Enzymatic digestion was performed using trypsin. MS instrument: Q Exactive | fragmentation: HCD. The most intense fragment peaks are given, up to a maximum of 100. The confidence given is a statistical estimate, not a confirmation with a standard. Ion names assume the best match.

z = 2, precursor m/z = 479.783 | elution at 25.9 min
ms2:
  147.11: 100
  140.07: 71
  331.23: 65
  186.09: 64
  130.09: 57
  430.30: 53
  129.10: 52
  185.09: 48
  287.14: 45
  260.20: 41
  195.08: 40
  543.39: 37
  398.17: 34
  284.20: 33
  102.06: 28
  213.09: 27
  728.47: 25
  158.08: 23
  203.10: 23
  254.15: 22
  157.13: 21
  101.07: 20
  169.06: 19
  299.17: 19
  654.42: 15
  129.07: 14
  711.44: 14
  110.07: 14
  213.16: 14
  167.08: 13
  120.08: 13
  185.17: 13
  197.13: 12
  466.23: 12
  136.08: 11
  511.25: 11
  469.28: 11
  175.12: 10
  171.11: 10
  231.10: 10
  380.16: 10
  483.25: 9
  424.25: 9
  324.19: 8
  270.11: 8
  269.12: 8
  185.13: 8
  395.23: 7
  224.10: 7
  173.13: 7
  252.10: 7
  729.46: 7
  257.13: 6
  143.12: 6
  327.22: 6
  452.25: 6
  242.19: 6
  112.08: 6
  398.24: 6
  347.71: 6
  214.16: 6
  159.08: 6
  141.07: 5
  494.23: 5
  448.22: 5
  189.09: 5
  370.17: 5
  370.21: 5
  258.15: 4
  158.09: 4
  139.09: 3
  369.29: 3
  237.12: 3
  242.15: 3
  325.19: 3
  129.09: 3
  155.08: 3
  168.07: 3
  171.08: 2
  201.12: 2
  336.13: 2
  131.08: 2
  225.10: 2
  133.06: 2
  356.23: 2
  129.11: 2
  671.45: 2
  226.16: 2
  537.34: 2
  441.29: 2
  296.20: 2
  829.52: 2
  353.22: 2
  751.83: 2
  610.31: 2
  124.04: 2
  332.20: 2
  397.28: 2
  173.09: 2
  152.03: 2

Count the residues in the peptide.
9 residues in total.

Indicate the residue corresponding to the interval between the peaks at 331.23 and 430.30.
Peak-to-peak difference 99.07; matches valine (V), residue mass 99.07.

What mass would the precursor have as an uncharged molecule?
Subtract 1.00728 from the m/z and multiply the result by 2: 957.551 Da.

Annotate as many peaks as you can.
147.11 → y1 +K
260.20 → y2 +I
331.23 → y3 +A
430.30 → y4 +V
543.39 → y5 +I
671.45 → y6 +Q
728.47 → y7 +G
829.52 → y8 +T
231.10 → b2 +ET
129.10 → y1-H2O
130.09 → y1-NH3
242.19 → y2-H2O
654.42 → y6-NH3
711.44 → y7-NH3
356.23 → y7-NH3++
213.09 → b2-H2O
270.11 → b3-H2O
398.17 → b4-H2O
511.25 → b5-H2O
102.06 → a1
203.10 → a2
269.12 → internal TGQ-H2O
284.20 → internal IVA
287.14 → internal TGQ
299.17 → internal GQI
397.28 → internal IVAI
398.24 → internal GQIV
101.07 → immonium Q

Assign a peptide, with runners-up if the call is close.
ETGQIVAIK [very high]

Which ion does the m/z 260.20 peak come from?
m/z 260.20, ion y2, the last 2 residues (IK), charge 1+.

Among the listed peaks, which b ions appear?
b2.

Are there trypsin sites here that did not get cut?
It has none.